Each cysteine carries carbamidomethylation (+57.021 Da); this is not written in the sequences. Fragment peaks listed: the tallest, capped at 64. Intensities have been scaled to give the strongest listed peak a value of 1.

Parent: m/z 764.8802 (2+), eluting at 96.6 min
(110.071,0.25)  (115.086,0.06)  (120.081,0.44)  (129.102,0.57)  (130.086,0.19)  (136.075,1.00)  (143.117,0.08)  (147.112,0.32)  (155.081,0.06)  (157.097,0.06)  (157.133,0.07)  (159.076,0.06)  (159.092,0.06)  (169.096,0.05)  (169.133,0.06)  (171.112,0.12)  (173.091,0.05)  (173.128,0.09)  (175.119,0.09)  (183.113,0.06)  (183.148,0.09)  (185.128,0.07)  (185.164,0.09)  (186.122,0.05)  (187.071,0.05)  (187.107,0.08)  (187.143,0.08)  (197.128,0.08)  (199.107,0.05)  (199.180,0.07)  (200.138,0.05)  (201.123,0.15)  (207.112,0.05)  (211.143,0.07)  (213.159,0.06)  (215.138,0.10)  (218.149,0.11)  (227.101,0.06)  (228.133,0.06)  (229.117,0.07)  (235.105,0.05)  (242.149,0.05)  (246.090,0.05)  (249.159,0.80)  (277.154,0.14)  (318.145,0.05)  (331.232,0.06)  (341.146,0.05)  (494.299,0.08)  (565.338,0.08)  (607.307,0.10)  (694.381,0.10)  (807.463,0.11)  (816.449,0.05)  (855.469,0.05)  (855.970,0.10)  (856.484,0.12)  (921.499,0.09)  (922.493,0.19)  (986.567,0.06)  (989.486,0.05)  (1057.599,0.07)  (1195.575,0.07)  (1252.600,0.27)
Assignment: YIGGSEDLEAYLAK
Estimated probability: 99%
Also possible: nothing close
Modifications: none
Monoisotopic mass: 1527.7457 Da
Error: +0.1 ppm
Share of listed intensity explained: 59%
Cleavages seen: 10 of 13
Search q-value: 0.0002
What each peak is:
- 136.08: Y immonium
- 249.16: a2
- 129.10: y1-H2O
- 147.11: y1
- 1252.60: y12
- 130.09: y1-NH3
- 922.49: y8
- 201.12: y2-NH3
- 277.15: b2
- 171.11: internal IG
- 218.15: y2
- 807.46: y7
- 694.38: y6
- 143.12: internal IG-CO
- 565.34: y5
- 494.30: y4
- 1195.58: y11
- 185.13: internal LA
- 157.13: internal LA-CO
- 229.12: internal DL
- 228.13: internal IGG
- 331.23: y3
- 200.14: y2-H2O

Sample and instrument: Protein cleavage by trypsin. Spectra were recorded on Q Exactive Plus using HCD fragmentation.